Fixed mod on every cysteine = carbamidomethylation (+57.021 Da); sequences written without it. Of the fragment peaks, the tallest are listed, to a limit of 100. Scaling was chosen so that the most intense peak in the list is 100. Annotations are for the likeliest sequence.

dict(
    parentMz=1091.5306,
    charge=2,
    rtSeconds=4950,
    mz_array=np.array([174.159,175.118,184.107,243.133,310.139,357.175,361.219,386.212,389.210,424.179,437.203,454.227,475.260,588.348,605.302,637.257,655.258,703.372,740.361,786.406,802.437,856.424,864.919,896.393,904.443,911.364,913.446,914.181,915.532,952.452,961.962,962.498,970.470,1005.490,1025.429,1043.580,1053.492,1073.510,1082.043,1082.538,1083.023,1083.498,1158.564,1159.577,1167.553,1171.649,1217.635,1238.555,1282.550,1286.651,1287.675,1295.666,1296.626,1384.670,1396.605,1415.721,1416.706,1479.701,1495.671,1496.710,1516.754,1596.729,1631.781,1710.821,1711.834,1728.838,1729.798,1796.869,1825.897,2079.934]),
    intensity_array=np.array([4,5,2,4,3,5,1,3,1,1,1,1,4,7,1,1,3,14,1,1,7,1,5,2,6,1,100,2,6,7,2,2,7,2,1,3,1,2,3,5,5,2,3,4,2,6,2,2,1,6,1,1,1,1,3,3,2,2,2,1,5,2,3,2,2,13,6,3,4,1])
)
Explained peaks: [(175.12, "y1"), (243.13, "b2"), (310.14, "internal-PPD"), (357.18, "b3"), (361.22, "y3"), (424.18, "internal-NPPD"), (437.20, "b4-NH3"), (454.23, "b4"), (475.26, "y4"), (588.35, "y5"), (655.26, "internal-PPDTED"), (703.37, "y6"), (802.44, "y7"), (864.92, "y15++"), (896.39, "b8"), (904.44, "y16-H2O++"), (913.45, "y16++"), (915.53, "y8"), (961.96, "y17-NH3++"), (970.47, "y17++"), (1043.58, "y9"), (1082.54, "prec-H2O++"), (1083.02, "prec-NH3++"), (1171.65, "y10"), (1286.65, "y11"), (1415.72, "y12"), (1479.70, "b13"), (1516.75, "y13"), (1631.78, "y14"), (1710.82, "y15-H2O"), (1711.83, "y15-H2O 13C"), (1728.84, "y15"), (1825.90, "y16")]
Top hit: LENPPDTEDQQLVDINSVR (near certain, 99%)
Theoretical neutral mass: 2181.0550 Da
Precursor error: -3.8 ppm
Cleavages seen: 16 of 18
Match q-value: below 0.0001
Measured neutral mass: 2181.047 Da
Residues the ladder does not order: L1-E2, S17-V18

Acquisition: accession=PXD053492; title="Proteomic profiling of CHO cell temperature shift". Sample from Cricetulus griseus. Experimental condition: strain: CHO-K1 (monoclonal antibody producing); material: cells; medium: SFM-II; treatment: temperature shift to 31 °C. The digesting enzyme was trypsin. How were the spectra acquired? On Orbitrap Eclipse, using HCD.